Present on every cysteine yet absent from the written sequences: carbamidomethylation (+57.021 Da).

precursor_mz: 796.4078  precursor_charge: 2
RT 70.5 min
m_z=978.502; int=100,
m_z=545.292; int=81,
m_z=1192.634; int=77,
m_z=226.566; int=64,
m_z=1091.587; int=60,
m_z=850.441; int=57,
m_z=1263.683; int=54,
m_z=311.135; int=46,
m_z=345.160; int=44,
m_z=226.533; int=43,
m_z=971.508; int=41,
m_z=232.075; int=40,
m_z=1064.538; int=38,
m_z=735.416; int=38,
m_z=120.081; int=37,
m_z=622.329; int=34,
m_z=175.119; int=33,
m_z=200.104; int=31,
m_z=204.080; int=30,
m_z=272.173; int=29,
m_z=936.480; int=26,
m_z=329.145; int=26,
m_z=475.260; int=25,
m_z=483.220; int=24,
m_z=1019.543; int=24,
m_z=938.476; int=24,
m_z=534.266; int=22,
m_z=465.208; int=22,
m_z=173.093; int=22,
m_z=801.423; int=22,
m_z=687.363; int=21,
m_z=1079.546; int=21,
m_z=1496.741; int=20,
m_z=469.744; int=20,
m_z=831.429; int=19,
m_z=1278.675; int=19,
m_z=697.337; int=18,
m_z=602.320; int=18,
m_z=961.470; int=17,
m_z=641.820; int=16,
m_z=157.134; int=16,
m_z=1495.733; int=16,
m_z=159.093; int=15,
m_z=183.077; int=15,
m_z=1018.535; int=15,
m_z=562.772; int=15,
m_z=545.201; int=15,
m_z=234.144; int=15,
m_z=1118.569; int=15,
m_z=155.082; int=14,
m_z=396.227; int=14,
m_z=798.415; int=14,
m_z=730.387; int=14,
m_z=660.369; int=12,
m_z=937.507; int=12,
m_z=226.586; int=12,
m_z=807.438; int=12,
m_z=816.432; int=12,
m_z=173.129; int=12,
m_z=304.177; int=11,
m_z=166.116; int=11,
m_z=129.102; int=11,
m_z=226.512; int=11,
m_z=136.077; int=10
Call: EAQATLQDIFATQR
Confidence in the match: 0.99
Mods: none; Elemental formula: C68H110N20O24; Calculated monoisotopic mass: 1590.8002 Da; Precursor error: +0.5 ppm; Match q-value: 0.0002; Precursor neutral mass: 1590.801 Da; Order taken from the database: E1-Q3, A11-Q13
Ion assignments:
m_z=978.502; int=100; label=y8,
m_z=545.292; int=81; label=unassigned,
m_z=1192.634; int=77; label=y10,
m_z=226.566; int=64; label=unassigned,
m_z=1091.587; int=60; label=y9,
m_z=850.441; int=57; label=y7,
m_z=1263.683; int=54; label=y11,
m_z=311.135; int=46; label=b3-H2O,
m_z=345.160; int=44; label=unassigned,
m_z=226.533; int=43; label=unassigned,
m_z=971.508; int=41; label=unassigned,
m_z=232.075; int=40; label=unassigned,
m_z=1064.538; int=38; label=unassigned,
m_z=735.416; int=38; label=y6,
m_z=120.081; int=37; label=immonium F,
m_z=622.329; int=34; label=y5,
m_z=175.119; int=33; label=y1,
m_z=200.104; int=31; label=unassigned,
m_z=204.080; int=30; label=unassigned,
m_z=272.173; int=29; label=unassigned,
m_z=936.480; int=26; label=unassigned,
m_z=329.145; int=26; label=b3,
m_z=475.260; int=25; label=y4,
m_z=483.220; int=24; label=b5-H2O,
m_z=1019.543; int=24; label=unassigned,
m_z=938.476; int=24; label=unassigned,
m_z=534.266; int=22; label=unassigned,
m_z=465.208; int=22; label=unassigned,
m_z=173.093; int=22; label=a2,
m_z=801.423; int=22; label=unassigned,
m_z=687.363; int=21; label=y12-H2O^2+,
m_z=1079.546; int=21; label=unassigned,
m_z=1496.741; int=20; label=unassigned,
m_z=469.744; int=20; label=unassigned,
m_z=831.429; int=19; label=unassigned,
m_z=1278.675; int=19; label=unassigned,
m_z=697.337; int=18; label=unassigned,
m_z=602.320; int=18; label=unassigned,
m_z=961.470; int=17; label=y8-NH3,
m_z=641.820; int=16; label=unassigned,
m_z=157.134; int=16; label=unassigned,
m_z=1495.733; int=16; label=unassigned,
m_z=159.093; int=15; label=unassigned,
m_z=183.077; int=15; label=b2-H2O,
m_z=1018.535; int=15; label=unassigned,
m_z=562.772; int=15; label=unassigned,
m_z=545.201; int=15; label=unassigned,
m_z=234.144; int=15; label=unassigned,
m_z=1118.569; int=15; label=unassigned,
m_z=155.082; int=14; label=unassigned,
m_z=396.227; int=14; label=unassigned,
m_z=798.415; int=14; label=unassigned,
m_z=730.387; int=14; label=unassigned,
m_z=660.369; int=12; label=unassigned,
m_z=937.507; int=12; label=unassigned,
m_z=226.586; int=12; label=unassigned,
m_z=807.438; int=12; label=unassigned,
m_z=816.432; int=12; label=unassigned,
m_z=173.129; int=12; label=unassigned,
m_z=304.177; int=11; label=unassigned,
m_z=166.116; int=11; label=unassigned,
m_z=129.102; int=11; label=unassigned,
m_z=226.512; int=11; label=unassigned,
m_z=136.077; int=10; label=unassigned

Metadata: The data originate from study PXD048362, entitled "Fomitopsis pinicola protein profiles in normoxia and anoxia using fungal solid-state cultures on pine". The sample was obtained from Fomitopsis pinicola. Protease used: trypsin. The instrument in this experiment was Orbitrap Exploris 480.